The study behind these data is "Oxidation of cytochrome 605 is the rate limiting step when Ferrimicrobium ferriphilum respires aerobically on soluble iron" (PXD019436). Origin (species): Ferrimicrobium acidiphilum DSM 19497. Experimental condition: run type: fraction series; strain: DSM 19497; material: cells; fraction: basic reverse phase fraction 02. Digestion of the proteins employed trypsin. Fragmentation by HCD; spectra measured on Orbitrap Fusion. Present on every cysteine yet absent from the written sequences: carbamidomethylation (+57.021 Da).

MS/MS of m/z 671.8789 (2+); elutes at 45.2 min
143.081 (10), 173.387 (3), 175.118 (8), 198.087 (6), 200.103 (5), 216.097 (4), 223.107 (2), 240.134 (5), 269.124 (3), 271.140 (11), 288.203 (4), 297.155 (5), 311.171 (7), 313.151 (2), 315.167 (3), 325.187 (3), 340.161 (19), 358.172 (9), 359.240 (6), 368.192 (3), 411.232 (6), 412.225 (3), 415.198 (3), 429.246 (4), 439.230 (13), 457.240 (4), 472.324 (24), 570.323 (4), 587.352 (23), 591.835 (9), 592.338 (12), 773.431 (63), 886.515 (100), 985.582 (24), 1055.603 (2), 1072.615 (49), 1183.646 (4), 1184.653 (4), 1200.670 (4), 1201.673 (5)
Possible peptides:
  AAQSVLWDLALR | 0.99
Modified residues: none | Chemical formula: C61H99N17O17 | Matched intensity: 92% | Bonds covered: 10 of 11 | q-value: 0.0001 | Protein match: Trigger factor (tig, A0A0D8FY46) | Location: 352-363 | Organism: Ferrimicrobium acidiphilum | Precursor neutral mass: 1341.743 Da | Stretches of unproven order: none
Peak annotations: 175.118: y1 | 288.203: y2 | 359.240: y3 | 472.324: y4 | 587.352: y5 | 773.431: y6 | 886.515: y7 | 985.582: y8 | 1072.615: y9 | 1200.670: y10 | 143.081: b2 | 271.140: b3 | 358.172: b4 | 457.240: b5 | 570.323: b6 | 1183.646: y10-17 | 591.835: y10-18^2+ | 340.161: b4-18 | 439.230: b5-18 | 429.246: a5 | 198.087: internal QS-18 | 200.103: internal AQ | 216.097: internal QS | 297.155: internal QSV-18 | 315.167: internal QSV | 415.198: internal LWD | 592.338: y10-18^2+ isotope | 1184.653: y10-17 isotope | 1201.673: y10 isotope